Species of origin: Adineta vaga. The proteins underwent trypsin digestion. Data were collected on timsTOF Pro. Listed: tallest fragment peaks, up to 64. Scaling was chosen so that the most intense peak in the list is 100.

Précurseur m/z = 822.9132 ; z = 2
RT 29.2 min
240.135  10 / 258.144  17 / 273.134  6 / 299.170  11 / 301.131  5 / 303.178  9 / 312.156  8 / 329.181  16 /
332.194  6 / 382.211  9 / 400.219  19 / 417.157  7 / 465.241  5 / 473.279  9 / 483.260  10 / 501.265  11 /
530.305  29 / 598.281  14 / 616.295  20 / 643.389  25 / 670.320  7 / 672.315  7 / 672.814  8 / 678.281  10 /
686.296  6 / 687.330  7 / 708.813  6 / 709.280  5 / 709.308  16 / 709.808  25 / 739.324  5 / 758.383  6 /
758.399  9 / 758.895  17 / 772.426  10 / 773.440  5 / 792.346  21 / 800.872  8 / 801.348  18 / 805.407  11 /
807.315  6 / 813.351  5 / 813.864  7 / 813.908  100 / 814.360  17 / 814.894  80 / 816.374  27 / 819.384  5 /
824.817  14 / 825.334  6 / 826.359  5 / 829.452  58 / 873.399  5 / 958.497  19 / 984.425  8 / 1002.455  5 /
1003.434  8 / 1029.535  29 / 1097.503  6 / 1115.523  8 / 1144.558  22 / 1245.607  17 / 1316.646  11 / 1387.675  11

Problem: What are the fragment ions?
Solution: b2-H2O 240.135; b2 258.144; GLQ internal 299.170; y2 303.178; b3-NH3 312.156; b3 329.181; b4-H2O 382.211; b4 400.219; y4 473.279; b5-H2O 483.260; b5 501.265; y5 530.305; b6-H2O 598.281; b6 616.295; y6 643.389; b7 687.330; y15²⁺ 758.399; y7 772.426; precursor-H2O²⁺ 813.908; b8 816.374; y8 829.452; b9 873.399; y9 958.497; b10-H2O 984.425; y10 1029.535; b11-H2O 1097.503; b11 1115.523; y11 1144.558; y12 1245.607; y13 1316.646; y14 1387.675

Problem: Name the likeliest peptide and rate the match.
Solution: EKAATDAEGEIGGLQR [secure, 99%]

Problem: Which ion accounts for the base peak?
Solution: m/z 813.908 = precursor-H2O²⁺; the whole peptide after loss of water.